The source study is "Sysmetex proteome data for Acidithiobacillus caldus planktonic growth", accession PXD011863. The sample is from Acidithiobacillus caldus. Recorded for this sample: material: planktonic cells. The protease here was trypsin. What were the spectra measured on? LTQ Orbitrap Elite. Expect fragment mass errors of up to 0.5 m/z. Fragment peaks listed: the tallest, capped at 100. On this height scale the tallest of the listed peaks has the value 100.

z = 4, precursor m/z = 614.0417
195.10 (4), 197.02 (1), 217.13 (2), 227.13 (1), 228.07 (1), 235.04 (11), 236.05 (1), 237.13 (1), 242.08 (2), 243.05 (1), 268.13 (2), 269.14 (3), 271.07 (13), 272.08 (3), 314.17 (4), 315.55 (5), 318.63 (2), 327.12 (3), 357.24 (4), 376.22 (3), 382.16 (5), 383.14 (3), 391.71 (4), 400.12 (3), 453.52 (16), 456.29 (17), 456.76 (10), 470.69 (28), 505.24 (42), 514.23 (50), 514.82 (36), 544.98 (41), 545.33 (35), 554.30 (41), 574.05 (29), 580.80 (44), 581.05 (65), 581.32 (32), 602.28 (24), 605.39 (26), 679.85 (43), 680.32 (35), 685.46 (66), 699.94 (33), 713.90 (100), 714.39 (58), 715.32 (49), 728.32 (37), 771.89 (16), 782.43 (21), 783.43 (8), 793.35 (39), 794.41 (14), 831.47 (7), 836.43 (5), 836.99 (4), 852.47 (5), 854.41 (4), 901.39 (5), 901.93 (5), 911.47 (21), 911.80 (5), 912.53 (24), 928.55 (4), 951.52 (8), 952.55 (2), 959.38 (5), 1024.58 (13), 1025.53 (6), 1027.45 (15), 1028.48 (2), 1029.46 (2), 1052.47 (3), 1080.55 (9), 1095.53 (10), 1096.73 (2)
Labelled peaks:
y2 +HD 271.07
y3 +E 400.12
y4++ +H 269.14
y8 793.35
y10 +PH 1027.45
y10++ 514.23
y13++ +HGH 679.85
y15++ +LA 771.89
y16++ +E 836.43
b8 782.43
b8++ 391.71
b9 +E 911.47
b9++ 456.29
b10 +L 1024.58
b11 +A 1095.53
b14++ +HGH 713.90
b21+++ 685.46
y12-H2O++ 602.28
b16+++ or a6 554.30
b8 isotope 783.43
y8 isotope 794.41
b10 isotope 1025.53
y10 isotope 1028.48
Top candidate: GVRPATAEELAHGHPHGAGAHEHD
Estimated confidence: very likely
Precursor error: -0.2 ppm
Intensity explained: 41%
Cleavages seen: 9 of 23
Source protein: Peptidyl-prolyl cis-trans isomerase (BAE27_13135, A0A1E7YJU2)
Location: 138-161
Organism: Acidithiobacillus caldus